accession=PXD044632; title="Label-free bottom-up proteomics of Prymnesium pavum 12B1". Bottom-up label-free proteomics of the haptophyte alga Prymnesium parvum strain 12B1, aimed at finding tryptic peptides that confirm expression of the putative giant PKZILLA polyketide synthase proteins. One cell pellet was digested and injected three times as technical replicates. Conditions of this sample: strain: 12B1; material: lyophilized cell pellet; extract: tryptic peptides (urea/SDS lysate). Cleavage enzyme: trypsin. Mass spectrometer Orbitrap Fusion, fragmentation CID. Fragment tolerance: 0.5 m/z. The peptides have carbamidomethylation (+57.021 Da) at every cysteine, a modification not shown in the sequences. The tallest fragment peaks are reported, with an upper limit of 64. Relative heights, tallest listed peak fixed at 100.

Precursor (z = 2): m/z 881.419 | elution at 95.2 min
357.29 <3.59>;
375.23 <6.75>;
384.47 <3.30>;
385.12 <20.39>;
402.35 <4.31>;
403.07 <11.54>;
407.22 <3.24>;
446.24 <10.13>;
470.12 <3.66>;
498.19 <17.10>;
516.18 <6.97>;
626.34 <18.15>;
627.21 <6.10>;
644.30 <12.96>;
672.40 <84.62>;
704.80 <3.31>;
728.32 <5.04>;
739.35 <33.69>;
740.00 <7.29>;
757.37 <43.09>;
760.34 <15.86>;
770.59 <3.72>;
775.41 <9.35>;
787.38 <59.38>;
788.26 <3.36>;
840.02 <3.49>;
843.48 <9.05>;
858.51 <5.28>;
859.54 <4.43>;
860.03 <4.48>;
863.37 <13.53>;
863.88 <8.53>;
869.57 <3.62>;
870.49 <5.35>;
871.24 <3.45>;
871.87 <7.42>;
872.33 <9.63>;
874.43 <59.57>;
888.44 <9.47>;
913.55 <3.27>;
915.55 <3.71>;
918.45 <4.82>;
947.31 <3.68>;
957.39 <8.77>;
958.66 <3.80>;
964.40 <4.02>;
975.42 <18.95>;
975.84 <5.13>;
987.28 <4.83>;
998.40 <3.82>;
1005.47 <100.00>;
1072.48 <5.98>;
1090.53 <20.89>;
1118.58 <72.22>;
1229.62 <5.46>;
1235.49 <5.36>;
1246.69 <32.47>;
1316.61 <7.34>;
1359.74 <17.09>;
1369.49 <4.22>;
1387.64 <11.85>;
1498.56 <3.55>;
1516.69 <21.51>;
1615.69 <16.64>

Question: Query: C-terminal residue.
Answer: Lysine [K].

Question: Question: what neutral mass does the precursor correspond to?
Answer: Using (m/z − 1.00728) × 2, the mass is 1760.823 Da.

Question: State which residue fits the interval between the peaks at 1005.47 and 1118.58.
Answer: The gap comes to 113.11. The residue that fits is leucine or isoleucine (L/I), residue mass 113.08.

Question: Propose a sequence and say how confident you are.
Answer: EICLQLMSDPEAEVK, probability 99%

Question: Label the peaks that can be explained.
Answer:
357.29  y3-H2O
385.12  b3-H2O
403.07  b3
446.24  y4
498.19  b4-H2O
516.18  b4
626.34  b5-H2O
644.30  b5
672.40  y6
739.35  b6-H2O
757.37  b6
760.34  y13++
787.38  y7
788.26  y7 13C
870.49  b7-H2O
872.33  precursor-H2O++
874.43  y8
888.44  b7
957.39  b8-H2O
975.42  b8
1005.47  y9
1072.48  b9-H2O
1090.53  b9
1118.58  y10
1229.62  y11-NH3
1246.69  y11
1316.61  b11
1359.74  y12
1387.64  b12
1516.69  b13
1615.69  b14

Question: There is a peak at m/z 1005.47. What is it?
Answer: Peak at m/z 1005.47, assigned y9: the last 9 residues (MSDPEAEVK), charge 1+.

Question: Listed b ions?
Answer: b3, b4, b5, b6, b7, b8, b9, b11, b12, b13 and b14.

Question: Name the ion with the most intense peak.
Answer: The peak at m/z 1005.47 comes from y9, that is, the last 9 residues (MSDPEAEVK), charge 1+.

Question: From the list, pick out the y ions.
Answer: y4, y6, y7, y8, y9, y10, y11, y12 and y13.